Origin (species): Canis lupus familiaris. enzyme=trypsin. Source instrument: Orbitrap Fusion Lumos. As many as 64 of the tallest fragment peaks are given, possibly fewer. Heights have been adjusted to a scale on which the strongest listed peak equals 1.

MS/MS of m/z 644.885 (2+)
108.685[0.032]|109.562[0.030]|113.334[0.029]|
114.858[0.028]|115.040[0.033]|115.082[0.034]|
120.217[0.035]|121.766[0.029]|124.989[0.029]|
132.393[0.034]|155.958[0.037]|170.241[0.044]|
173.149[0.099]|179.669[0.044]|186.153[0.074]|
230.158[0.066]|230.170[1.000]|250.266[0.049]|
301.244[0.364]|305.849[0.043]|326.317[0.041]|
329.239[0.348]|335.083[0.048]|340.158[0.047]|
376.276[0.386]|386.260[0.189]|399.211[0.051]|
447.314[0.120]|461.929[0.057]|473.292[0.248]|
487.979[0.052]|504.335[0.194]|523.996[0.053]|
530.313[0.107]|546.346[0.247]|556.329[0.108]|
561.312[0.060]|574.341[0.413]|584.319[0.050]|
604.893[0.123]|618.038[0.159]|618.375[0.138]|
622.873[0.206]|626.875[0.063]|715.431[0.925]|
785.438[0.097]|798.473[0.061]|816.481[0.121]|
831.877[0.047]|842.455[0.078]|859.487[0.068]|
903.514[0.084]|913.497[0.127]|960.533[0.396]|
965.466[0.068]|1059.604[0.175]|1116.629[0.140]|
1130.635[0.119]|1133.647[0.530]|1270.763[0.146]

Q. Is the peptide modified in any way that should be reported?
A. Yes. Modification list: a TMT 6/10/11-plex tag on the N-terminus and a TMT 6/10/11-plex tag on K9.

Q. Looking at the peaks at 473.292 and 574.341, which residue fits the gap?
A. Gap of 101.049 observed, consistent with residue mass 101.048 for threonine (T).

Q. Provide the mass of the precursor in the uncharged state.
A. Taking the proton mass 1.00728 off the m/z and then multiplying by 2 gives 1287.755 Da.

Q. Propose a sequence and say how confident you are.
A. (tmt)-VGSTPNGAK(tmt)
ID confidence: very strong
Also possible: none close

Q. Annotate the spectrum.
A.
* 376.276 = y1
* 447.314 = y2
* 504.335 = y3
* 618.375 = y4
* 715.431 = y5
* 816.481 = y6
* 903.514 = y7
* 960.533 = y8
* 329.239 = b1
* 386.260 = b2
* 473.292 = b3
* 574.341 = b4
* 785.438 = b6
* 842.455 = b7
* 913.497 = b8
* 798.473 = y6-H2O
* 556.329 = b4-H2O
* 301.244 = a1
* 546.346 = a4
* 230.170 = intact tag

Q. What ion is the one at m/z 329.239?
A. The ion b1 accounts for m/z 329.239: the first residue (V), charge 1+.

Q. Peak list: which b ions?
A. b1, b2, b3, b4, b6, b7 and b8.